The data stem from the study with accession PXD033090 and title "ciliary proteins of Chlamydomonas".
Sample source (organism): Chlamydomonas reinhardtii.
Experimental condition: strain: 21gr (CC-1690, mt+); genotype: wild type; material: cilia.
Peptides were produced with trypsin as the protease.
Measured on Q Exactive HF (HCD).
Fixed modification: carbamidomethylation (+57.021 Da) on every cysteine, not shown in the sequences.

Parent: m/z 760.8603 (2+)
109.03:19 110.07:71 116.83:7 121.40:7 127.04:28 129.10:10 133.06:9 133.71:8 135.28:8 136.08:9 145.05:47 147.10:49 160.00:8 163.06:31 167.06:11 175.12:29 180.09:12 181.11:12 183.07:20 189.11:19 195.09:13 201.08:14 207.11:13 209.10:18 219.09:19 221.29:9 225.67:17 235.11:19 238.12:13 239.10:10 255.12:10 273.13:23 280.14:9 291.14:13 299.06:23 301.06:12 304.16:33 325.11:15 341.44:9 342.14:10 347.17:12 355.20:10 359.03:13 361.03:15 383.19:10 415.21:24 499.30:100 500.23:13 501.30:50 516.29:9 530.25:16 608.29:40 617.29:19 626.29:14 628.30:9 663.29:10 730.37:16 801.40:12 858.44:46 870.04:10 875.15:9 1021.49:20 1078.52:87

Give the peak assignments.
175.12 -> y1 +R; 304.16 -> y2 +E; 530.25 -> y4 +PE; 617.29 -> y5 +S; 730.37 -> y6 +L; 801.40 -> y7 +A; 858.44 -> y8 +G; 1021.49 -> y9 +Y; 1078.52 -> y10 +G; 608.29 -> y11²⁺ +H; 235.11 -> b2 +YA; 500.23 -> b5 +AHG; 663.29 -> b6 +Y; 207.11 -> a2; 280.14 -> int AAH; 110.07 -> H immonium; 136.08 -> Y immonium

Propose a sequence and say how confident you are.
1) YAAHGYGALSPEER, 99%